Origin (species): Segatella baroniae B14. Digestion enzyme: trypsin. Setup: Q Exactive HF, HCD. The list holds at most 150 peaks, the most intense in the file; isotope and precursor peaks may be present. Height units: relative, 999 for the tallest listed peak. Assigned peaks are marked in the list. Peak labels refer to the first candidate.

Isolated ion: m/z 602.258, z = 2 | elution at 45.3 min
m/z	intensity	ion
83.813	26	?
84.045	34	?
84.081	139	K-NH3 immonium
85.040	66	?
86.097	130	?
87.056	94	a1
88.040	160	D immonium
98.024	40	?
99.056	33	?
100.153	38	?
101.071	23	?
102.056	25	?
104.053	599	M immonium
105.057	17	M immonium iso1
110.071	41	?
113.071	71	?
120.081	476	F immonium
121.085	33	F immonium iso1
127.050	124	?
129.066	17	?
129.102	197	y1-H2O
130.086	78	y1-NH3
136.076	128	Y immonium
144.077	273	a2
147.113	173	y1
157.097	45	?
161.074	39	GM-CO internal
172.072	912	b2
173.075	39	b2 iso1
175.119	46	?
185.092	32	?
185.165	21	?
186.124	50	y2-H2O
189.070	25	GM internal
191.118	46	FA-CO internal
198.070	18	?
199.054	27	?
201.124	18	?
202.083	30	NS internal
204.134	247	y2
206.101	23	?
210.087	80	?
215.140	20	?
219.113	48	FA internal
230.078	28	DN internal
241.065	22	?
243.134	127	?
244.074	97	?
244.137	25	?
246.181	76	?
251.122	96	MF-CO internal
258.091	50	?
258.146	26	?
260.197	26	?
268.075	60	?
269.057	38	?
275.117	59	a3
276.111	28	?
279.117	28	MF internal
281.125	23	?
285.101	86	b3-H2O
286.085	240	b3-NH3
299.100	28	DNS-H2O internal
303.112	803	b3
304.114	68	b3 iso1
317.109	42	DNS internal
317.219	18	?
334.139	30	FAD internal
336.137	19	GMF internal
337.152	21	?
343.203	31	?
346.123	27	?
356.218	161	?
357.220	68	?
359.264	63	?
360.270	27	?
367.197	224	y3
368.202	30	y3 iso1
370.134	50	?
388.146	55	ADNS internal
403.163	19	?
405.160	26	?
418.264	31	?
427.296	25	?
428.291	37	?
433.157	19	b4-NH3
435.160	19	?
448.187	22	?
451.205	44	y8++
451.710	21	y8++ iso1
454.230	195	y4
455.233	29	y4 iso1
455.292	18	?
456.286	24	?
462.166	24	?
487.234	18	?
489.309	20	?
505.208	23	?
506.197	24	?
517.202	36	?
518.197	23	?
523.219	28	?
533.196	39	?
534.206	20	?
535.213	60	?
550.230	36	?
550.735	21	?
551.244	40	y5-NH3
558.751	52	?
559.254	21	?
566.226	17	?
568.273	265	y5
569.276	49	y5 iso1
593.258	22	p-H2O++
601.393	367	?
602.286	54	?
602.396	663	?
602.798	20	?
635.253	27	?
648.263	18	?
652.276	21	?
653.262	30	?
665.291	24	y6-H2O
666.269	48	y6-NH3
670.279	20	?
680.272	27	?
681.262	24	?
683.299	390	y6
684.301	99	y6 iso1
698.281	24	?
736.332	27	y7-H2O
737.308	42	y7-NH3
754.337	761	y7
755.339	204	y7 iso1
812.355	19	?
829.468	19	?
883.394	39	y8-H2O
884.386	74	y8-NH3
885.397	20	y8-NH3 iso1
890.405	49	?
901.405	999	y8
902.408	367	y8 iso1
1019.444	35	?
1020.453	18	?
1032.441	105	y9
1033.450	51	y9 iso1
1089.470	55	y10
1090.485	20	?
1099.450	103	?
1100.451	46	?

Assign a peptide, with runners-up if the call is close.
NGMFADNSYGK (prob. 99%)

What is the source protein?
Uncharacterized protein (PBR_1849, D8DUU6), residues 518 to 528.